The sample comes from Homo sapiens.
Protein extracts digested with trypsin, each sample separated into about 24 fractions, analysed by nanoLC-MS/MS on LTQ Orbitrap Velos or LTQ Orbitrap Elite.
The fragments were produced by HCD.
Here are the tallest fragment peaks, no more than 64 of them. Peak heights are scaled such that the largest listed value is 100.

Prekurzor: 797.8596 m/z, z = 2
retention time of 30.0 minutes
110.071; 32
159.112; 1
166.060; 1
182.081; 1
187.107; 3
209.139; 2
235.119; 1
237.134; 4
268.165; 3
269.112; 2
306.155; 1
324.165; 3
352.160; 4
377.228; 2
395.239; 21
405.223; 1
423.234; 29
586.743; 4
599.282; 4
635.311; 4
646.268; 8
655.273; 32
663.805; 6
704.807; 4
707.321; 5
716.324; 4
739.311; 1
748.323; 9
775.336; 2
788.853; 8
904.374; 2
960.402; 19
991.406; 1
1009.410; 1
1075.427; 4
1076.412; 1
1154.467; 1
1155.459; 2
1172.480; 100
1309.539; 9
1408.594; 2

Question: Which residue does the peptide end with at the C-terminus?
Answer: Tyrosine, i.e. Y.

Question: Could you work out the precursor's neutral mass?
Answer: Evaluating 2 × (m/z − 1.00728) gives 1593.705 Da.

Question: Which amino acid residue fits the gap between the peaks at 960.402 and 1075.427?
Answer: The peaks are 115.025 apart, matching aspartate (D) with residue mass 115.027.

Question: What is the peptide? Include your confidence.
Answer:
- VSVHPDYRQDESY (near certain, 99%)

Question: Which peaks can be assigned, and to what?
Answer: 110.071 immonium H | 159.112 a2 | 182.081 y1 | 187.107 b2 | 209.139 int. VH-CO | 235.119 int. HP | 237.134 int. VH | 268.165 b3-H2O | 269.112 y2 | 306.155 int. SVH-H2O | 324.165 int. SVH | 395.239 a4 | 405.223 b4-H2O | 423.234 b4 | 586.743 y9²⁺ | 599.282 b10²⁺ | 635.311 b6 | 646.268 y10-H2O²⁺ | 655.273 y10²⁺ | 663.805 b11²⁺ | 704.807 y11²⁺ | 707.321 b12²⁺ | 739.311 y12-H2O²⁺ | 748.323 y12²⁺ | 775.336 int. PDYRQD | 788.853 precursor-H2O²⁺ | 960.402 y7 | 1075.427 y8 | 1154.467 y9-H2O | 1155.459 y9-NH3 | 1172.480 y9 | 1309.539 y10